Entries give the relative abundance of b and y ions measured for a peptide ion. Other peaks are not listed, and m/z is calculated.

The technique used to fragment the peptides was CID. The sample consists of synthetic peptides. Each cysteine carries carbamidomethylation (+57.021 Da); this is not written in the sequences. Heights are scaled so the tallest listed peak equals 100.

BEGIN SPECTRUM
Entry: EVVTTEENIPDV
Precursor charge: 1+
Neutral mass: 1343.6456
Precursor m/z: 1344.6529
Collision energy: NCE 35
m/z	Rel. Int.	ion
788.367	1	b7
902.410	6	b8
916.426	3	y8
1015.494	100	b9
1017.474	1	y9
1116.542	1	y10
1215.610	5	y11
1227.574	2	b11
END SPECTRUM

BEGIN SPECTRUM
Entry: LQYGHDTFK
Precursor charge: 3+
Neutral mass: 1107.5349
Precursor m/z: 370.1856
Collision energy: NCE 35
m/z	Rel. Int.	ion
242.150	13	b2
300.150	2	b5(2+)
324.161	5	y5(2+)
352.672	6	y6(2+)
357.664	1	b6(2+)
395.229	2	y3
434.203	100	y7(2+)
481.722	1	b8(2+)
498.233	13	y8(2+)
510.256	3	y4
END SPECTRUM

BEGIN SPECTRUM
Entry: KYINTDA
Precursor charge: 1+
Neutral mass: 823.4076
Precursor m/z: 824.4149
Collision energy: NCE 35
m/z	Rel. Int.	ion
292.166	1	b2
306.130	2	y3
405.250	41	b3
420.173	7	y4
519.293	8	b4
533.257	9	y5
620.340	28	b5
696.320	16	y6
735.367	100	b6
END SPECTRUM

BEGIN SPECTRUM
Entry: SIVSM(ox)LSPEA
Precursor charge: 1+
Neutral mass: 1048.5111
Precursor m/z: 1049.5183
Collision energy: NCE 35
m/z	Rel. Int.	ion
316.150	4	y3
403.182	20	y4
516.266	44	y5
534.259	16	b5
647.343	19	b6
663.302	8	y6
734.375	73	b7
750.334	17	y7
831.428	10	b8
849.402	8	y8
960.471	100	b9
962.486	3	y9
END SPECTRUM